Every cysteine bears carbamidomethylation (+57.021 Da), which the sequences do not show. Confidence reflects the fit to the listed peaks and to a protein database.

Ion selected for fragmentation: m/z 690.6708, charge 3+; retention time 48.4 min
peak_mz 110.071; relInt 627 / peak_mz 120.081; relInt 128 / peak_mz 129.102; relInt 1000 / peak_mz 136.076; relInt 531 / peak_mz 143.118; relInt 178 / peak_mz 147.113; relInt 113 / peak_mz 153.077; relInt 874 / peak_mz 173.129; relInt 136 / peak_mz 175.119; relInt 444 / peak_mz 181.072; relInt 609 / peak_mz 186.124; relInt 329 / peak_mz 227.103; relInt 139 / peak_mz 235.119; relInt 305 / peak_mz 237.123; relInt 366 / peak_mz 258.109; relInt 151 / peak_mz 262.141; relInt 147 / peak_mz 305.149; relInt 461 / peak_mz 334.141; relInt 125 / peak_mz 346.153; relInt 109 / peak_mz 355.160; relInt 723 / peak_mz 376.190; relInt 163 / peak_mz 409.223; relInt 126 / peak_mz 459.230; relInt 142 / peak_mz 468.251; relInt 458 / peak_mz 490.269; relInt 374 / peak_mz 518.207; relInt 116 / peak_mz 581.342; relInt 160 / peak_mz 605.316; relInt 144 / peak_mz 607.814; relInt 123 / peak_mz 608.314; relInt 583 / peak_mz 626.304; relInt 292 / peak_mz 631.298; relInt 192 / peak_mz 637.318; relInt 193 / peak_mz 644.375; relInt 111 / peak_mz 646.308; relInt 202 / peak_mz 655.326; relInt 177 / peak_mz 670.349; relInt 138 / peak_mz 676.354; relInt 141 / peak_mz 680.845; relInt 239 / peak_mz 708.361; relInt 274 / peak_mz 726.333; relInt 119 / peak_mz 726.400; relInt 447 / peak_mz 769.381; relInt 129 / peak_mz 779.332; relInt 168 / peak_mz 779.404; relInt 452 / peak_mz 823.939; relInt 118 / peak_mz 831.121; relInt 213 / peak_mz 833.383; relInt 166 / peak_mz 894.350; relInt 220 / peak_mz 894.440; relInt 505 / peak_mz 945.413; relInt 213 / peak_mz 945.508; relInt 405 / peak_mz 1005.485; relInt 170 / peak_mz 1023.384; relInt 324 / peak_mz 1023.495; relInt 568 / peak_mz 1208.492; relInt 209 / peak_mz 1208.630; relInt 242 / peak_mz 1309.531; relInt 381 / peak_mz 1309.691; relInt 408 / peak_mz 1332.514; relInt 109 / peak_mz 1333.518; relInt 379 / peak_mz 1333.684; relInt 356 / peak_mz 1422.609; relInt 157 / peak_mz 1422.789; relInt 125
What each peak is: y1 at 175.119 | y3 at 409.223 | y5 at 637.318 | b1 at 181.072 | b11^2 at 646.308 | b4-NH3 at 518.207 | b13-H2O^2 at 708.361 | a1 at 153.077 | int. DAA at 258.109 | int. PEQ at 355.160 | imm H at 110.071 | imm Y at 136.076
Putative peptide: [Carbamyl]-HPEQLITGKEDAANNYAR
How sure: strong
Formula: C87H136N28O31
Monoisotopic mass: 2068.9926 Da
Explained intensity: 26%
Cleavages seen: 5 of 17

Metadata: Material from Homo sapiens was analysed. Recorded for this sample: clinical group: histologically normal; time: adult; material: frontal cortex; extract: basic reversed-phase peptide fractionation; method: basic reversed-phase fractionation, LTQ Orbitrap Elite; fraction: 24. Fragment ions were generated by HCD.